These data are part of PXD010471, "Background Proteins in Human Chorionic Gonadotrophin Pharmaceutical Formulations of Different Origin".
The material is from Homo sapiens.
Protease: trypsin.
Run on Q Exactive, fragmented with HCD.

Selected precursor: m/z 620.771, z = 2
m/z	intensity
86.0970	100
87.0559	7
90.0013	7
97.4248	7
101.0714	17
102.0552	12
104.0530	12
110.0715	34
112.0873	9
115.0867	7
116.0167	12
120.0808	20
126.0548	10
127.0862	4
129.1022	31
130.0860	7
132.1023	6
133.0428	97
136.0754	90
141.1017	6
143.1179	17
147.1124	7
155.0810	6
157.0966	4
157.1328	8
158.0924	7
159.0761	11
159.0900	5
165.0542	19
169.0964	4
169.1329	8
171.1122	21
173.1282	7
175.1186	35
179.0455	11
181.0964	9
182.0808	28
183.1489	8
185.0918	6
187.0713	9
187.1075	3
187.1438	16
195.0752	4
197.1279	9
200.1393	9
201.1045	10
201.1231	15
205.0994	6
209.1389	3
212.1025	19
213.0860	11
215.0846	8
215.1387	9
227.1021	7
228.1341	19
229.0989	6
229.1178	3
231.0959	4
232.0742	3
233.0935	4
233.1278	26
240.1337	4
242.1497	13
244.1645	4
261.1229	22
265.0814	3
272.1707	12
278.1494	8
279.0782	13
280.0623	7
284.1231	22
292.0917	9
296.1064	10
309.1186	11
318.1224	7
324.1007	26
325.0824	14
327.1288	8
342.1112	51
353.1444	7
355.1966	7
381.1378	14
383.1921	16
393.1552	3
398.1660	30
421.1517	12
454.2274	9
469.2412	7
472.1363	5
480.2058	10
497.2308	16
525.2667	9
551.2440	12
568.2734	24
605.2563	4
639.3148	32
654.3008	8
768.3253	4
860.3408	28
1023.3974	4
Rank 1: NPDAVAAPYC(+57.02)Y
Probability correct: 99%
Modified residues: carbamidomethylation on C10; Matched intensity: 40%; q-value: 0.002; Protein: Apolipoprotein(a) (LPA, P08519); Residues the ladder does not order: N1-P2, P8-Y9
Peak identities: 133.0428 imm(C(cam)), 136.0754 imm(Y), 342.1112 y2, 639.3148 b7, 398.1660 b4, 182.0808 y1, 324.1007 y2-H2O, 568.2734 b6, 284.1231 int(PDA), 212.1025 b2, 497.2308 b5, 383.1921 int(PDAV), 381.1378 b4-NH3, 242.1497 int(AVA), 551.2440 b6-NH3, 421.1517 int(PYC(+57.02)), 309.1186 b3-H2O, 480.2058 b5-NH3, 525.2667 int(PDAVAA), 454.2274 int(PDAVA), 327.1288 b3, 469.2412 a5, 87.0559 a1, 195.0752 b2-NH3, 240.1337 int(AAP)